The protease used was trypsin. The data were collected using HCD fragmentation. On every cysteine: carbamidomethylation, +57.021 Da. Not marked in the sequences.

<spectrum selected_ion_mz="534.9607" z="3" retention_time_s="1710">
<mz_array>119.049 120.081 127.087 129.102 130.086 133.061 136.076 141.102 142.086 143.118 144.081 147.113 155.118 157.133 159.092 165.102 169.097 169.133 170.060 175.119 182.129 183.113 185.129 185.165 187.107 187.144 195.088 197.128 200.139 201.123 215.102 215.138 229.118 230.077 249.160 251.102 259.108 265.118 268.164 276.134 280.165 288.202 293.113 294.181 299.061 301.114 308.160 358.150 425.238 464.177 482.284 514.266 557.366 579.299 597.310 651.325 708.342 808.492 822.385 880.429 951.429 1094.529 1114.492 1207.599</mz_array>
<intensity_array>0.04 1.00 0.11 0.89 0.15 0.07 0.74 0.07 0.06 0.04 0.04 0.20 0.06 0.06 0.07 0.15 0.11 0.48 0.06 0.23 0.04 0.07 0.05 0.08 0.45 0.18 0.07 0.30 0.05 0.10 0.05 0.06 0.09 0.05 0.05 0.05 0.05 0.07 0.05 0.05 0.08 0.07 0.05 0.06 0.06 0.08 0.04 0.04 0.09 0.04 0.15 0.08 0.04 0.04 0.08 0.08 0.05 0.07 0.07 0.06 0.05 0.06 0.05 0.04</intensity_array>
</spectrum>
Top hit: KAPVIDVTQHGYFK
Match confidence: 0.99
Mods: none
Formula: C75H115N19O20
Precursor neutral mass: 1601.860 Da
Ions assigned:
m/z 120.081: imm F
m/z 129.102: y1-H2O
m/z 130.086: y1-NH3
m/z 136.076: imm Y
m/z 147.113: y1
m/z 182.129: b2-H2O
m/z 183.113: b2-NH3
m/z 200.139: b2
m/z 268.164: int APV
m/z 280.165: b3-NH3
m/z 294.181: y2
m/z 358.150: int HGY
m/z 425.238: int PVID
m/z 514.266: y4
m/z 651.325: y5
m/z 880.429: y7
m/z 1094.529: y9
m/z 1207.599: y10